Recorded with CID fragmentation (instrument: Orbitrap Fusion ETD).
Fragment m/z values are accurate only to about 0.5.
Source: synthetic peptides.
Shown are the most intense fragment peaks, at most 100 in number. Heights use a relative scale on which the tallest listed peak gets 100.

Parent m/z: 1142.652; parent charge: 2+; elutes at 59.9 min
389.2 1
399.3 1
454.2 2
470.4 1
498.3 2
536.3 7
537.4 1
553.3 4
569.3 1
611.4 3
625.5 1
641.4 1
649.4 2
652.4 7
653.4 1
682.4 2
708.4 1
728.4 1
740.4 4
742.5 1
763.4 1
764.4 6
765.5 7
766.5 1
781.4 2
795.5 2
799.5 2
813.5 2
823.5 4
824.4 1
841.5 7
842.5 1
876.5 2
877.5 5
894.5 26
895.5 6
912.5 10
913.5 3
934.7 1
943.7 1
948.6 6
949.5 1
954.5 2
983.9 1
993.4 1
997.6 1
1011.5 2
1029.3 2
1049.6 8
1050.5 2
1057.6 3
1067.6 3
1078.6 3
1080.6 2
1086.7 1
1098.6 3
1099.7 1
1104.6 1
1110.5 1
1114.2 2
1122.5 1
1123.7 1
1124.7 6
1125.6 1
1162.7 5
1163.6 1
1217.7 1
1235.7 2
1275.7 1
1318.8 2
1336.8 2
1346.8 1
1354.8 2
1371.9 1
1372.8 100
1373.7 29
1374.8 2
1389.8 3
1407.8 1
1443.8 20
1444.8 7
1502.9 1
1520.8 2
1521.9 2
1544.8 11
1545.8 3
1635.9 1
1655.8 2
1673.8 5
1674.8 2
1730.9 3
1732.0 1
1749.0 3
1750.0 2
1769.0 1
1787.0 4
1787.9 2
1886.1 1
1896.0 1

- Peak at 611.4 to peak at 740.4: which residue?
  The distance between the peaks is 129.0, which fits the residue mass of glutamate (E), 129.0.

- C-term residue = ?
  R, arginine.

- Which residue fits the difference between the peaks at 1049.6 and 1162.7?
  Spacing 113.1 -> leucine or isoleucine (L/I), residue mass 113.1.

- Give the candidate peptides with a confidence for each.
  1. DLAVVLETAPILTALDIFVDR | fairly confident

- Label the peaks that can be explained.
  536.3 y4+, 649.4 y5+, 764.4 y6+, 877.5 y7+, 948.6 y8+, 1049.6 y9+, 1162.7 y10+, 1372.8 y12+, 1443.8 y13+, 1544.8 y14+, 1673.8 y15+, 1787.0 y16+, 611.4 b6+, 740.4 b7+, 841.5 b8+, 912.5 b9+, 1520.8 b15+, 1749.0 b17+, 1354.8 y12-H2O+, 1655.8 y15-H2O+, 823.5 b8-H2O+, 894.5 b9-H2O+, 1389.8 b14-H2O+, 1730.9 b17-H2O+, 813.5 a8+, 537.4 y4+ isotope, 824.4 b8-H2O+ isotope, 842.5 b8+ isotope, 913.5 b9+ isotope, 949.5 y8+ isotope, 1050.5 y9+ isotope, 1163.6 y10+ isotope, 1373.7 y12+ isotope, 1444.8 y13+ isotope, 1521.9 b15+ isotope, 1545.8 y14+ isotope, 1674.8 y15+ isotope, 1732.0 b17-H2O+ isotope, 1750.0 b17+ isotope, 1787.9 y16+ isotope

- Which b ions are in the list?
  b6, b7, b8, b9, b15 and b17.

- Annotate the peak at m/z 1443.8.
  m/z 1443.8 is y13+: the last 13 residues (APILTALDIFVDR), charge 1+.

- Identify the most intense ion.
  The peak at m/z 1372.8 is y12+: the last 12 residues (PILTALDIFVDR), charge 1+.

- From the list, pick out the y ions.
  y4, y5, y6, y7, y8, y9, y10, y12, y13, y14, y15 and y16.